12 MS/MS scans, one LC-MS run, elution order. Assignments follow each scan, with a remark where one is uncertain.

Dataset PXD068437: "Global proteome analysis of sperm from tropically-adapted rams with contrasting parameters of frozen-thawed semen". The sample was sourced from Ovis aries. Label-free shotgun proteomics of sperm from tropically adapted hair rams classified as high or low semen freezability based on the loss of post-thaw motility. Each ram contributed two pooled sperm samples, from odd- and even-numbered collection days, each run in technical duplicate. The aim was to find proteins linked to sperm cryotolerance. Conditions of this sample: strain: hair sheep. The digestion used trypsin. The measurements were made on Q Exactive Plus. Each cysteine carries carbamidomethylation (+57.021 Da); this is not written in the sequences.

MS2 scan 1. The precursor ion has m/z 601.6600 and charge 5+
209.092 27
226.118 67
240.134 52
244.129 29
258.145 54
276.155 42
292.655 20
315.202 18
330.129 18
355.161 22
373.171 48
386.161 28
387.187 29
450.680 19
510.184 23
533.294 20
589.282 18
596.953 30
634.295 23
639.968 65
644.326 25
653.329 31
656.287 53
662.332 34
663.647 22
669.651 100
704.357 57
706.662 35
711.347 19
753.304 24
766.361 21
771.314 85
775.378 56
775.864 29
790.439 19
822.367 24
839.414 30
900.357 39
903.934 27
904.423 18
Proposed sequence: no reliable match

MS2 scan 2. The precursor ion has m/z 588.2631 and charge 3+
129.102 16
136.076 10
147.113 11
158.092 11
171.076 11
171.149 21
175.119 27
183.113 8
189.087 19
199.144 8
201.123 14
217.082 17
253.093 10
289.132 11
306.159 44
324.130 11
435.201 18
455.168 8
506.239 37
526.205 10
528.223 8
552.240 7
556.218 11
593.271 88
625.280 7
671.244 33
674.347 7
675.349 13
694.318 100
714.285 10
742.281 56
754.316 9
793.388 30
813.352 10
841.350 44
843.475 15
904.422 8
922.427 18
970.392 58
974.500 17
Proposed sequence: no reliable match

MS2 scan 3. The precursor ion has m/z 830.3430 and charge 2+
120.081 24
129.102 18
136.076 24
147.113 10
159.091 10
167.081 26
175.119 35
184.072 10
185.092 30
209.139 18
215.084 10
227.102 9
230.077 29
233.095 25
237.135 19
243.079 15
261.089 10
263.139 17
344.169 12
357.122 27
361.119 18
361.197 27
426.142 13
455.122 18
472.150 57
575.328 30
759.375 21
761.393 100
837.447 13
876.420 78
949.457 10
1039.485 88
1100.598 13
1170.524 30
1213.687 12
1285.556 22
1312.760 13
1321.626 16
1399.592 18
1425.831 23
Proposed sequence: unknown

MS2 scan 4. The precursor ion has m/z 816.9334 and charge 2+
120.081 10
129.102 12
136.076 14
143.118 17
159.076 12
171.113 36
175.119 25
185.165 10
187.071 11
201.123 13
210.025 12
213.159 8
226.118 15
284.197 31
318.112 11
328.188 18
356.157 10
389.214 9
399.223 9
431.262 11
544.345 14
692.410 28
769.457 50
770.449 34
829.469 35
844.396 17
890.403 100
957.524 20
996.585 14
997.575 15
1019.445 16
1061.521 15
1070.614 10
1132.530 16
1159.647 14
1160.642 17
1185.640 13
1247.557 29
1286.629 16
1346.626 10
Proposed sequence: unknown
Several fragments fit a peptide of similar m/z: GEMMDLQHGSLFLR [z=2] - y1 175.119, b2 187.071, b3 318.112, y6 692.410, y7 829.469, y8 957.524, y9 1070.614, y10 1185.640

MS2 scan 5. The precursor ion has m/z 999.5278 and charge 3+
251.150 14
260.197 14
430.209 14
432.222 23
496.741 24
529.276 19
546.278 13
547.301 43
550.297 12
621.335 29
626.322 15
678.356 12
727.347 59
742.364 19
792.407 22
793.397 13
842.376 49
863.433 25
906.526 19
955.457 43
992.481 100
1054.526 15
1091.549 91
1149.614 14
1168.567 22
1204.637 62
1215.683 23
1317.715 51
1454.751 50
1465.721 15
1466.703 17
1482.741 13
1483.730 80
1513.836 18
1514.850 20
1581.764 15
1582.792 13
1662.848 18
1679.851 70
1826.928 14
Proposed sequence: HIADLAGNAEVILPVPAFNVINGGSHAGNK as its M+1 isotope
Probability: 90%
Order taken from the database: H1-I2, A3-L5, P14-V15, P16-N22, G23-K30
What each peak is:
ion	m/z
b2	251.150
internal-PAFN	430.209
b9++	432.222
b10++	496.741
internal-PAFNV	529.276
b11++	546.278
b5	550.297
b6	621.335
b7	678.356
y8	727.347
b8	792.407
b9	863.433
b10	992.481
b11	1091.549
b12	1204.637
b13	1317.715
y15-NH3	1465.721
y15	1482.741
b15	1513.836
b15 13C	1514.850

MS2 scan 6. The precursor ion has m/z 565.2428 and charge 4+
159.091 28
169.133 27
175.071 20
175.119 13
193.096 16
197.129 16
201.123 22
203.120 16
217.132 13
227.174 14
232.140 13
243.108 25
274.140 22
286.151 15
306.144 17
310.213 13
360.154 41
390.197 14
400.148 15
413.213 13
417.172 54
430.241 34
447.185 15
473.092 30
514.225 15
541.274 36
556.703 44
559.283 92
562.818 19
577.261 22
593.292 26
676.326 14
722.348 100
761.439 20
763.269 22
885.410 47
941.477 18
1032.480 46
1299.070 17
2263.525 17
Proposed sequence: not identified

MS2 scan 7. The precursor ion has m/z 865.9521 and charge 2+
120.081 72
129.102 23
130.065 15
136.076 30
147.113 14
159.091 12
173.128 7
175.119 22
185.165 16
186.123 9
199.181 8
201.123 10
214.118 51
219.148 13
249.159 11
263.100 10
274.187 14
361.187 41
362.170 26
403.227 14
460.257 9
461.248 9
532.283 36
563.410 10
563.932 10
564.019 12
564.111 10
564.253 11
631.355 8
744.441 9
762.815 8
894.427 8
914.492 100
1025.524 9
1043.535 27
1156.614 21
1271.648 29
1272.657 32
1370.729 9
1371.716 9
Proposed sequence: unassigned

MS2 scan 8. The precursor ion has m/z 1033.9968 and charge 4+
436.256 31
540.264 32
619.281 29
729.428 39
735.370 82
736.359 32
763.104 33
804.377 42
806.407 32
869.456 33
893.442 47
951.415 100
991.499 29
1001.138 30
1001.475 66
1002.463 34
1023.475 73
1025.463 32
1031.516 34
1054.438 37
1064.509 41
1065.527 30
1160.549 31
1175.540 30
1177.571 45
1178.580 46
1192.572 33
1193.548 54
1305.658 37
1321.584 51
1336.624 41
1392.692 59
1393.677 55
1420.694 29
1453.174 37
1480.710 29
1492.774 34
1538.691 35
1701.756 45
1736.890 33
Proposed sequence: not identified

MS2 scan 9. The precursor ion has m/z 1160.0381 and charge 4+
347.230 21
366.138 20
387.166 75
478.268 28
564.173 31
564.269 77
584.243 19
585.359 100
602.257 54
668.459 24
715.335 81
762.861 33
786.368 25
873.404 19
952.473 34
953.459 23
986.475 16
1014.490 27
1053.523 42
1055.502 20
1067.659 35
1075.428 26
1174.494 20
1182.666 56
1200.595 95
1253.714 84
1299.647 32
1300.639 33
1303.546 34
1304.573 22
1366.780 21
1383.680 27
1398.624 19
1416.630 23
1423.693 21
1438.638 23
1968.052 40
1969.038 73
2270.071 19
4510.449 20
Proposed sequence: no peptide assigned

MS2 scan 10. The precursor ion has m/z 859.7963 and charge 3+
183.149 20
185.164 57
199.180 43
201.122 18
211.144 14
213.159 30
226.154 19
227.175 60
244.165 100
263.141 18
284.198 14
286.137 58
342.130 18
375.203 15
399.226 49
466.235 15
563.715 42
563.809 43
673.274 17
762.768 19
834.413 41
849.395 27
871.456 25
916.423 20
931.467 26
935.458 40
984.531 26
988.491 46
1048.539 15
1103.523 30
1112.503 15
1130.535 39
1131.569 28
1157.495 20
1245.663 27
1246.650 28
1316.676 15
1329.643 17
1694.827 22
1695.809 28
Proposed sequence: GDLLLKPIVEVAGQDISHWFDPK
Probability: 60%
What each peak is:
ion	m/z
y2-H2O	226.154
y2	244.165
b3	286.137
b4	399.226
y7	916.423
y11	1329.643

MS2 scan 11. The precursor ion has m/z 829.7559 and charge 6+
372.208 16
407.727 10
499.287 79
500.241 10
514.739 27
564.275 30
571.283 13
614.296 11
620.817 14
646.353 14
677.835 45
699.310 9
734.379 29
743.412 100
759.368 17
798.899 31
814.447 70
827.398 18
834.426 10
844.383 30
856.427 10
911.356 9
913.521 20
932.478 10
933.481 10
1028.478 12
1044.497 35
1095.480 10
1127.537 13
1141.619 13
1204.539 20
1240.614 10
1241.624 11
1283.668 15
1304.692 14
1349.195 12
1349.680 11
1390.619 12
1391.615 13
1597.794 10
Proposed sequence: no confident match

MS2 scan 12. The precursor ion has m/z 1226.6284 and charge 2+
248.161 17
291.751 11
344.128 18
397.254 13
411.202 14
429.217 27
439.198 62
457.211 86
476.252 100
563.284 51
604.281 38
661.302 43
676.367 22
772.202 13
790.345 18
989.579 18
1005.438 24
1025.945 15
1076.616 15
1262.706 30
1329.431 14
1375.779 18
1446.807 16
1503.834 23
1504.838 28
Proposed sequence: unassigned